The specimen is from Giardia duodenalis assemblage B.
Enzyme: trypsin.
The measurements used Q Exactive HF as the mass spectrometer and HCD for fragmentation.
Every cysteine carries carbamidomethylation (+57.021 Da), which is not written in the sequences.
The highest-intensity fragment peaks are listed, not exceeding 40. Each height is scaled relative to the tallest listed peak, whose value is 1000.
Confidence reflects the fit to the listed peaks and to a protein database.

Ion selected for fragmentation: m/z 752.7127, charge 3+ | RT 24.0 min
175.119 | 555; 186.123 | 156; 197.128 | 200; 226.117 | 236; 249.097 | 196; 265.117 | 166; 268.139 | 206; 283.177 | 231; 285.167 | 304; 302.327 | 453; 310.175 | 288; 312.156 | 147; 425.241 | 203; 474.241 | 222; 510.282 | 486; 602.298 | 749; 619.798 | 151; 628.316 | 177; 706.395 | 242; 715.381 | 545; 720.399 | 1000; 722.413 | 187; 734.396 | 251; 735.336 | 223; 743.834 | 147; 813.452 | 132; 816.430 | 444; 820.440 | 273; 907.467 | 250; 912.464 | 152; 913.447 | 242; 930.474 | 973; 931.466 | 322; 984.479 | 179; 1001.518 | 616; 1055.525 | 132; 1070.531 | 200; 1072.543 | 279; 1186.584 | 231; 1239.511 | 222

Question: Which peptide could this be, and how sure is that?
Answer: QRPQPVNSYNAANTIQNNAR, confident

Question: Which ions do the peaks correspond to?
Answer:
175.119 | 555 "y(1)"; 186.123 | 156 "?"; 197.128 | 200 "int PV"; 226.117 | 236 "int PQ"; 249.097 | 196 "?"; 265.117 | 166 "?"; 268.139 | 206 "b(2)-NH3"; 283.177 | 231 "?"; 285.167 | 304 "b(2)"; 302.327 | 453 "?"; 310.175 | 288 "?"; 312.156 | 147 "?"; 425.241 | 203 "?"; 474.241 | 222 "y(4)"; 510.282 | 486 "b(4)"; 602.298 | 749 "y(5)"; 619.798 | 151 "b(11)-NH3^2"; 628.316 | 177 "b(11)^2"; 706.395 | 242 "b(6)"; 715.381 | 545 "y(6)"; 720.399 | 1000 "?"; 722.413 | 187 "?"; 734.396 | 251 "?"; 735.336 | 223 "?"; 743.834 | 147 "?"; 813.452 | 132 "?"; 816.430 | 444 "y(7)"; 820.440 | 273 "b(7)"; 907.467 | 250 "b(8)"; 912.464 | 152 "y(8)-H2O"; 913.447 | 242 "y(8)-NH3"; 930.474 | 973 "y(8)"; 931.466 | 322 "?"; 984.479 | 179 "y(9)-NH3"; 1001.518 | 616 "y(9)"; 1055.525 | 132 "y(10)-NH3"; 1070.531 | 200 "b(9)"; 1072.543 | 279 "y(10)"; 1186.584 | 231 "y(11)"; 1239.511 | 222 "?"